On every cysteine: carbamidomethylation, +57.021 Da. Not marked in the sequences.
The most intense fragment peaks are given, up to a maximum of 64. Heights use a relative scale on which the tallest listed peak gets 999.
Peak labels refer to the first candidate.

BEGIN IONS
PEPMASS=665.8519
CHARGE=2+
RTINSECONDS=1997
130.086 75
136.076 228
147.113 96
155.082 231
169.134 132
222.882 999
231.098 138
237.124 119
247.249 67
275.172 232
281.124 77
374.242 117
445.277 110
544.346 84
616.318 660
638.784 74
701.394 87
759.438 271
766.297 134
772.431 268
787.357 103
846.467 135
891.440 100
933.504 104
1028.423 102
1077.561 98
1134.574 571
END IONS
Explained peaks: 616.318 y(15)++, 1134.574 y(14), 759.438 y(9), 275.172 y(3), 155.082 int PG, 846.467 y(10), 169.134 a(2), 374.242 y(4), 445.277 y(5), 933.504 y(11), 787.357 b(10), 1077.561 y(13), 147.113 y(1), 544.346 y(6), 130.086 y(1)-NH3
Possible peptides:
1) VPGGSSSGSAVAVGAK | confident, 99%
PTMs: none
Molecular formula: C55H95N17O21
Precursor error: +0.3 ppm
Measured neutral mass: 1329.689 Da
Order taken from the database: G4-S5, G8-A10, G14-A15

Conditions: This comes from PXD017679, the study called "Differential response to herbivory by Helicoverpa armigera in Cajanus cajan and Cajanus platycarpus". Sample from Cajanus cajan. Experimental condition: material: leaf. The digest was prepared with trypsin. Instrument: Q Exactive HF.